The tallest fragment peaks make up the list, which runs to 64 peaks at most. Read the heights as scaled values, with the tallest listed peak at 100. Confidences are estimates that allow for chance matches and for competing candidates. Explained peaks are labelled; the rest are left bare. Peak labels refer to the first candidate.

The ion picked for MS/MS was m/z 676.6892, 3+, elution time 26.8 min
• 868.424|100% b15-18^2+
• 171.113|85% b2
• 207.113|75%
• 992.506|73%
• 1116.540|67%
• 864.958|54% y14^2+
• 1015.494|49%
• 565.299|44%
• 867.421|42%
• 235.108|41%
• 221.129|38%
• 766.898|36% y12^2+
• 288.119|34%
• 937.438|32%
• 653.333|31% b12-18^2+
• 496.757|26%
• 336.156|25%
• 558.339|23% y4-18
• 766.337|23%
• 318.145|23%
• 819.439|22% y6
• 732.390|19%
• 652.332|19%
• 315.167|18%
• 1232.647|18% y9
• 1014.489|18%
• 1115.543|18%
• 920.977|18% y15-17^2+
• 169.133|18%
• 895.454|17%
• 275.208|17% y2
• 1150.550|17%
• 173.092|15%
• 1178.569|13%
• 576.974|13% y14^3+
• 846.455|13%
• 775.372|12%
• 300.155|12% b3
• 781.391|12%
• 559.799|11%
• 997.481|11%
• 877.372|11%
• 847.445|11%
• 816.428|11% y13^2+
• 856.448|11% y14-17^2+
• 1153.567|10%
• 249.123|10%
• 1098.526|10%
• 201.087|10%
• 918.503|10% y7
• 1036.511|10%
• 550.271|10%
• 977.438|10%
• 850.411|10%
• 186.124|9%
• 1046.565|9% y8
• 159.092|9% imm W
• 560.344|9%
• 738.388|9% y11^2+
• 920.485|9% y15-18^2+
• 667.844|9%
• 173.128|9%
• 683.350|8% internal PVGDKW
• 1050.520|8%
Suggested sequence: VAEPVGDKWQVNEW[+15.9949]VKK
Probability correct: 70%
Precursor neutral mass: 2027.046 Da

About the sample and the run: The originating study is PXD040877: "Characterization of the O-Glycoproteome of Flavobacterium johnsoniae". The sample derives from Flavobacterium johnsoniae UW101. Recorded for this sample: strain: UW101; extract: SDS-PAGE gel bands, trypsin digest. The protease used was trypsin. Measured on Orbitrap Fusion Lumos.